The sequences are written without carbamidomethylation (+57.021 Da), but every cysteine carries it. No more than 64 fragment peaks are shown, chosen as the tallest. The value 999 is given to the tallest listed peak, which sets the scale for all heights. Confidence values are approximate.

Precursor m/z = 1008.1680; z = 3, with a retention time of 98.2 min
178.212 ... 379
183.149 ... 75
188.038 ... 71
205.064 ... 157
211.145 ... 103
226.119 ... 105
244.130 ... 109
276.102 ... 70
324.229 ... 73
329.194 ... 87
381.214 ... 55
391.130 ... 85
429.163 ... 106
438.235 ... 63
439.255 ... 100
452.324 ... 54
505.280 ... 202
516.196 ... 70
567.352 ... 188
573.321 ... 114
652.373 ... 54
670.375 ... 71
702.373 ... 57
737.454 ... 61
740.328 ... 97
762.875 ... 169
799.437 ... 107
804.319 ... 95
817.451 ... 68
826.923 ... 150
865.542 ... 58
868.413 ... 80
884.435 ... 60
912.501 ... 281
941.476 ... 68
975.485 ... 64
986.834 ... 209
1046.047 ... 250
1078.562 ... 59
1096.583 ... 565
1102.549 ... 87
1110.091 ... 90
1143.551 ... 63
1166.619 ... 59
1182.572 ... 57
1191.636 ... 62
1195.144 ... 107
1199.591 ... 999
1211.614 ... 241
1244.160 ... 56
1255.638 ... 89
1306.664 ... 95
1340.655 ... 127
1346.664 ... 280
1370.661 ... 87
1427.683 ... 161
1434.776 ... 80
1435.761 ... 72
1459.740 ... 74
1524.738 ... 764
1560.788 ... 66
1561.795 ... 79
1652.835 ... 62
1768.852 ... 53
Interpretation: GM(ox)ADQDGLKPIIDKPSEDSPPLEMLGPR [0.99]
Modified residues: oxidation on M2 | Calculated monoisotopic mass: 3021.4787 Da | Error: +1.1 ppm | Matched intensity: 62% | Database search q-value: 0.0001 | Protein: Inter-alpha-trypsin inhibitor heavy chain H1 (ITIH1, F7GAT9) | Precursor neutral mass: 3021.482 Da | Order taken from the database: G1-M2, Q5-D6, G7-L8, P10-I12, P21-E23, M24-L25, G26-R28
Interpreted peaks: 183.149 = int. PI-CO, 205.064 = b2, 211.145 = int. PI, 244.130 = int. DK, 276.102 = b3, 324.229 = int. PII, 329.194 = y3, 391.130 = b4, 429.163 = int. PSED, 439.255 = int. PIID, 452.324 = int. LKPI, 505.280 = y9^2, 516.196 = int. PSEDS, 567.352 = int. PIIDK, 573.321 = y5, 762.875 = y14^2, 804.319 = b8, 826.923 = y15^2, 868.413 = b9-CH4SO, 884.435 = y16^2, 912.501 = y8, 986.834 = parent-CH4SO^3, 1046.047 = y19^2, 1078.562 = y10-H2O, 1096.583 = y10, 1110.091 = y20^2, 1191.636 = b12-CH4SO, 1195.144 = y22^2, 1211.614 = y11, 1244.160 = y23-NH3^2, 1255.638 = b12, 1306.664 = b13-CH4SO, 1340.655 = y12, 1370.661 = b13, 1427.683 = y13, 1524.738 = y14, 1652.835 = y15
Probable co-eluting peptide: ATPSVTLFPPSSEELQANK [z=2] - 670.375 = b7, 817.451 = b8, 1199.591 = y11, 1346.664 = y12, 1459.740 = y13, 1560.788 = y14

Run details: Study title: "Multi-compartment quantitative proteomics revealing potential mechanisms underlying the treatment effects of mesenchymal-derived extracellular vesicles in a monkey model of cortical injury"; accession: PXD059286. The biological source of the sample is Macaca mulatta. The sample: material: depleted plasma; health: cortical injury of primary motor cortex; time: 14 days after injury (before second infusion). Cleavage enzyme: trypsin. Recorded with HCD fragmentation (instrument: Orbitrap Fusion Lumos).